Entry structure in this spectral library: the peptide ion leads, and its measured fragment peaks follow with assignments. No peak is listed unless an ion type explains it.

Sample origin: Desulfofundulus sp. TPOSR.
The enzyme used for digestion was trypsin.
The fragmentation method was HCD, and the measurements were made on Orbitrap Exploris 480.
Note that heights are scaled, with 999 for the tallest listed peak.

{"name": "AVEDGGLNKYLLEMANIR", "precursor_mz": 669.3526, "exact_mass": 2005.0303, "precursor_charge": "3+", "mz": [102.055,104.053,136.076,143.118,171.114,175.120,227.068,230.080,245.079,288.207,300.157,402.248,415.188,454.191,472.205,473.286,604.326,625.855,642.314,682.882,683.379,715.363,733.370,767.924,768.432,796.442,845.439,846.452,853.950,884.462,909.476,909.970,918.479,959.534,1030.486,1047.514,1122.606,1160.604,1250.714,1364.736], "height": [135,62,239,999,473,112,27,34,37,30,35,72,25,26,36,292,502,29,25,38,40,57,643,28,46,172,48,547,261,62,111,207,401,336,34,134,315,135,52,55], "annotation": ["immonium E","immonium M","immonium Y","a2","b2","y1","ED-H2O internal","DGG internal","ED internal","y2","b3","y3","b4","b5-H2O","b5","y4","y5","y10++","b7","y11++","y11++ isotope","y6-H2O","y6","y13++","y13++ isotope","y14++","y15-NH3++","y7","y15++","b9","y16-H2O++","y16-NH3++","y16++","y8","b10-NH3","b10","y9","b11","y10","y11"]}
Probability: 0.99